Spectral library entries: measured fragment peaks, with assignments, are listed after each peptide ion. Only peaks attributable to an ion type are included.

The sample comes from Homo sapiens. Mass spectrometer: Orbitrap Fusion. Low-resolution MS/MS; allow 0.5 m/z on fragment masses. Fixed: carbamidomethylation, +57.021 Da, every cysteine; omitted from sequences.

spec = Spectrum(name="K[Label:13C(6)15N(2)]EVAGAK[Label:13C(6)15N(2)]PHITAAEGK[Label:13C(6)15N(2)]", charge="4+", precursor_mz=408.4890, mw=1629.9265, productMz=[137.21, 155.07, 183.09, 194.13, 212.12, 248.14, 266.13, 323.19, 341.20, 347.23, 365.20, 412.27, 413.23, 458.94, 467.80, 483.27, 499.28, 570.31, 584.27, 585.27, 601.35, 697.37, 931.48], h=[1000, 135, 87, 105, 427, 261, 59, 174, 123, 134, 92, 186, 53, 134, 123, 164, 140, 200, 263, 80, 56, 57, 61], annotation=["y1-18", "y1", "b3^2", "y2-18", "y2", "b2-18", "b2", "y3-18", "y3", "b3-18", "b3", "y4", "y4 13C", "b9-18^2", "b9^2", "y5", "y15^3", "y11^2", "y6", "y6 13C", "b12-18^2", "y7", "y9"])
Assignment confidence: very high

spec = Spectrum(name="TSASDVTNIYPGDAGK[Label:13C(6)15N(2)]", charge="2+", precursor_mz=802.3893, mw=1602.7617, productMz=[136.01, 137.05, 155.10, 161.06, 171.03, 189.03, 212.11, 242.04, 283.09, 329.16, 398.10, 444.17, 455.25, 462.18, 533.22, 534.20, 543.31, 552.26, 553.25, 561.32, 697.32, 715.29, 716.31, 758.33, 828.34, 889.38, 942.37, 943.37, 1043.44, 1044.41, 1142.54, 1344.56, 1345.57], h=[64, 145, 119, 71, 150, 84, 82, 164, 118, 89, 92, 114, 91, 100, 68, 115, 89, 1000, 167, 50, 76, 415, 96, 82, 106, 54, 103, 62, 237, 128, 101, 52, 51], annotation=["immonium Y", "y1-18", "y1", "a2", "b2-18", "b2", "y2", "b3-18", "y3", "b4-18", "y4", "b5-18", "y5", "b5", "a6", "y6-18", "b6-18", "y6", "y6 13C", "b6", "y7-18", "y7", "y7 13C", "b8-18", "y8", "b9", "y9", "y9 13C", "y10", "y10 13C", "y11", "y13", "y13 13C"])
Assignment confidence: very high

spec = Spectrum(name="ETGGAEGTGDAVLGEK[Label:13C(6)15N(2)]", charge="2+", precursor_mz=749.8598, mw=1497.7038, productMz=[137.11, 155.12, 203.13, 213.10, 270.07, 327.07, 341.16, 398.18, 416.25, 454.25, 685.42, 741.02, 796.41, 897.38, 954.45, 955.47, 1065.49, 1083.51, 1084.49, 1154.50], h=[734, 474, 292, 251, 238, 862, 553, 309, 299, 652, 454, 263, 479, 253, 1000, 570, 232, 410, 317, 233], annotation=["y1-18", "y1", "a2", "b2-18", "b3-18", "b4-18", "y3", "b5-18", "b5", "y4", "y15^2", "prec-18^2", "y8", "y9", "y10", "y10 13C", "y11-18", "y11", "y11 13C", "y12"])
Assignment confidence: very high

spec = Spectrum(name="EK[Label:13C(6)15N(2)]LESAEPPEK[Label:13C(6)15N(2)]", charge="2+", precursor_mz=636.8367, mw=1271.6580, productMz=[137.11, 155.06, 248.12, 266.13, 361.18, 364.18, 379.19, 381.19, 460.18, 478.23, 479.23, 572.44, 678.36, 765.36, 766.47, 777.43, 795.37, 876.38, 894.42, 895.43, 1007.46, 1008.44], h=[771, 97, 463, 129, 101, 121, 209, 142, 84, 1000, 172, 135, 75, 287, 75, 71, 53, 82, 232, 146, 246, 195], annotation=["y1-18", "y1", "b2-18", "b2", "b3-18", "y3-17", "b3", "y3", "y4-18", "y4", "y4 13C", "y10^2", "y6", "y7", "y7 13C", "b7-18", "b7", "y8-18", "y8", "y8 13C", "y9", "y9 13C"])
Assignment confidence: very high